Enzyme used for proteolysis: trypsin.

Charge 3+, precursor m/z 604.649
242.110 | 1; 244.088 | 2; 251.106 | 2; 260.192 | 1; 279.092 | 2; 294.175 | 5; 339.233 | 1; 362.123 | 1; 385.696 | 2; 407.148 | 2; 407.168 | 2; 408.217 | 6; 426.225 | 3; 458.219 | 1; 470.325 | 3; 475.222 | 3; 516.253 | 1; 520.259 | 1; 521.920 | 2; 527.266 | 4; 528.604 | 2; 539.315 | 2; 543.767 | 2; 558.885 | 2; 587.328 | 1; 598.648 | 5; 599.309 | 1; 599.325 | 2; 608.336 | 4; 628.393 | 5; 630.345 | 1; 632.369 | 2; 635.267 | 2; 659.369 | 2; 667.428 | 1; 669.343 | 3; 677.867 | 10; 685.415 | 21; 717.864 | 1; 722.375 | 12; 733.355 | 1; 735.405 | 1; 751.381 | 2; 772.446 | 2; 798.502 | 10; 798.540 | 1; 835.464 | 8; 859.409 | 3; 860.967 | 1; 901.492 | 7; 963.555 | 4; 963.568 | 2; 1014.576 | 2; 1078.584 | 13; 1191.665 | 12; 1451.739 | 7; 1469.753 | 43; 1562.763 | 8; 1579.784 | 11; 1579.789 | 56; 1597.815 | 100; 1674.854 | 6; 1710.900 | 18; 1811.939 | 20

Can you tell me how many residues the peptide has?
15 amino acid residues.

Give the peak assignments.
294.175 [y2]; 408.217 [y3]; 458.219 [b4]; 587.328 [y10-H2O²⁺]; 598.648 [precursor-H2O³⁺]; 608.336 [y5]; 669.343 [y11-NH3²⁺]; 677.867 [y11²⁺]; 722.375 [y6]; 751.381 [b13-NH3²⁺]; 835.464 [y7]; 963.568 [y8]; 1078.584 [y9]; 1191.665 [y10]; 1451.739 [y12-H2O]; 1469.753 [y12]; 1579.789 [y13-H2O]; 1597.815 [y13]; 1710.900 [y14]; 1811.939 [precursor]

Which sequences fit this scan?
TLQDYIDKLNSLNFK (very high)

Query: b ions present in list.
b4.

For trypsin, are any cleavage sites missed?
The sequence shows 1: after K8.

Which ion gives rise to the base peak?
The ion observed at m/z 1597.815 is y13. It represents the last 13 residues (QDYIDKLNSLNFK), charge 1+.

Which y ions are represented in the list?
y2, y3, y5, y6, y7, y8, y9, y10, y11, y12, y13 and y14.